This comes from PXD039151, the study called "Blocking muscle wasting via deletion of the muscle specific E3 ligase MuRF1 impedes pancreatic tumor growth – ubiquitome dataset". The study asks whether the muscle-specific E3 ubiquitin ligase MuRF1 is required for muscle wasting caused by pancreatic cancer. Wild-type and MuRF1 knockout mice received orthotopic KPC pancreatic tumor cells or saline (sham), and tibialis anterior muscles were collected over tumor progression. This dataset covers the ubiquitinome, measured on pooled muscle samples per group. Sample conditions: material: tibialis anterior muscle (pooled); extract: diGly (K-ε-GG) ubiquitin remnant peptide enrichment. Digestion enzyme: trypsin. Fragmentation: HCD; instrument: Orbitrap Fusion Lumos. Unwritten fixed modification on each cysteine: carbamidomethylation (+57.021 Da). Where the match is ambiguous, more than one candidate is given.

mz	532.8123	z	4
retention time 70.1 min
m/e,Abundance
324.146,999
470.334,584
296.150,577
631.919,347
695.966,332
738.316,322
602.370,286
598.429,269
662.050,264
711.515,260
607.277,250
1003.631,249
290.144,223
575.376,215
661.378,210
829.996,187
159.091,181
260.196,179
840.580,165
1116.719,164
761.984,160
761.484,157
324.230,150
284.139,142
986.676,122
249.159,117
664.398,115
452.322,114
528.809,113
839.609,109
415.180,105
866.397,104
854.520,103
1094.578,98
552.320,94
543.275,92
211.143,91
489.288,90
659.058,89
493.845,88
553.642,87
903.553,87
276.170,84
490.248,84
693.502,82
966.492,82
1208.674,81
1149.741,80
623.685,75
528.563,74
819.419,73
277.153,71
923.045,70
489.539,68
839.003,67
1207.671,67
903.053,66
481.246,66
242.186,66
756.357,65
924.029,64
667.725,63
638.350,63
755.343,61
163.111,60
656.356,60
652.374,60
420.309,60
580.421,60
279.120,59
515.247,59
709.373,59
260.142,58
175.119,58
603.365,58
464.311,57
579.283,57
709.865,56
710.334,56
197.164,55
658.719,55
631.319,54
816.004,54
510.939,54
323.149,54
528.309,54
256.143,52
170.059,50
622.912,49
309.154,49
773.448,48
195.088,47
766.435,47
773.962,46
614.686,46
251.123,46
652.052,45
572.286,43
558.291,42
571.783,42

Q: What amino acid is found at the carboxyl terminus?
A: K, lysine.

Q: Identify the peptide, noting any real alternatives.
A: HWPWMKLYFKIKPLLK, confident

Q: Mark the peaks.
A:
m/z 324.146: b2
m/z 470.334: y4
m/z 296.150: a2
m/z 631.919: y10++
m/z 695.966: y11++
m/z 738.316: b5
m/z 602.370: y14+++
m/z 598.429: y5
m/z 711.515: y6
m/z 607.277: b4
m/z 575.376: y9++
m/z 661.378: b15+++
m/z 159.091: Imm-W
m/z 260.196: y2
m/z 761.984: y12++ M+1
m/z 761.484: y12++
m/z 324.230: int(PLL)
m/z 284.139: int(WP)
m/z 986.676: y8
m/z 249.159: int(LY-CO)
m/z 664.398: y15+++
m/z 452.322: y4-H2O
m/z 528.809: prec-NH3++++ M+1
m/z 839.609: y7
m/z 415.180: int(PWM)
m/z 854.520: y13++
m/z 552.320: int(KLYF)
m/z 543.275: int(PWMK)
m/z 211.143: int(PL)
m/z 493.845: y8++
m/z 553.642: b12+++
m/z 903.553: y14++ M+1
m/z 276.170: int(FK)
m/z 490.248: b7++
m/z 1149.741: y9
m/z 623.685: b14+++
m/z 528.563: prec-NH3++++
m/z 819.419: int(PWMKLY)
m/z 277.153: int(LY)
m/z 903.053: y14++
m/z 481.246: b7-H2O++
m/z 242.186: y2-H2O
m/z 656.356: int(PWMKL)
m/z 420.309: y7++
m/z 709.373: b10++
m/z 260.142: int(MK)
m/z 464.311: y11+++
m/z 579.283: a4
m/z 510.939: b11+++
m/z 528.309: prec-H2O++++
m/z 256.143: int(WP-CO)
m/z 572.286: b8++ M+1
m/z 571.783: b8++

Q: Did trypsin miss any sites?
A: 2 skipped, after K6 and K10.

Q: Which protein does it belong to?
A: Myosin-4 (Myh4, Q5SX39), residues 830 to 845; it is shared, with other genes numbering 1.

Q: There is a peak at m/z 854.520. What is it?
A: The ion y13++ accounts for m/z 854.520: the last 13 residues (WMKLYFKIKPLLK), charge 2+.